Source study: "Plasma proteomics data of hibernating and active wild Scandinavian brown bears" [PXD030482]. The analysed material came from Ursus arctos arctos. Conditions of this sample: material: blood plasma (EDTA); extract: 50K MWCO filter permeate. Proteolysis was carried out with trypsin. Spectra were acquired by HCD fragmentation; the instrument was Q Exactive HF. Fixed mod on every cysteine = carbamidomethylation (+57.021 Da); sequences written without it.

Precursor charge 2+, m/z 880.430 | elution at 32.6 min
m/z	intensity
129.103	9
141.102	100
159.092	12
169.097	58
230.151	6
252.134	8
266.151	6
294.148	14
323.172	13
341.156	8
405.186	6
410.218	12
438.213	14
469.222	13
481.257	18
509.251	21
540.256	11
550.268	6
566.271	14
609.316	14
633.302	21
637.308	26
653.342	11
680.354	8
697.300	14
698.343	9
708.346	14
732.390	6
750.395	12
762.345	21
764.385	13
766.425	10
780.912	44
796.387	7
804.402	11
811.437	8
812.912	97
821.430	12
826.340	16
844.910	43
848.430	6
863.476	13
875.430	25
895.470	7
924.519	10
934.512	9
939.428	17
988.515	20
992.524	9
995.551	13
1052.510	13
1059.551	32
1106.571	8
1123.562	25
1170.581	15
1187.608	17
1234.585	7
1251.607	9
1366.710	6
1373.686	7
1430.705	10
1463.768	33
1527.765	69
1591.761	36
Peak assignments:
129.103,y1-H2O
141.102,a2
159.092,imm(W)
169.097,b2
230.151,y2-CH4SO
252.134,internal PPG
266.151,b3
294.148,y2
323.172,b4
438.213,internal PPGW
469.222,internal PGWQ
481.257,a5
509.251,b5
540.256,internal PGWQA
550.268,y4
566.271,internal PPGWQ
609.316,a6
633.302,y5-CH4SO
637.308,b6
653.342,internal PGWQAL
680.354,a7
697.300,y5
708.346,b7
762.345,y6-CH4SO
764.385,y13-CH4SO(2+)
796.387,y13(2+)
804.402,b8-NH3
812.912,y14-CH4SO(2+)
821.430,b8
826.340,y6
844.910,y14(2+)
848.430,precursor-CH4SO(2+)
875.430,y7-CH4SO
934.512,b9
939.428,y7
988.515,y8-CH4SO
1052.510,y8
1059.551,y9-CH4SO
1187.608,y10-CH4SO
1234.585,y10-NH3
1251.607,y10
1373.686,y11-CH4SO
1430.705,y12-CH4SO
1527.765,y13-CH4SO
1591.761,y13
First choice: APPGWQALLEM(ox)QQM(ox)K [0.99]
PTMs: oxidation on M11 and oxidation on M14
Chemical formula: C77H122N20O23S2
Calculated mass: 1758.8433 Da
Share of listed intensity explained: 78%
Bonds covered: 12 of 14
Observed mass: 1758.845 Da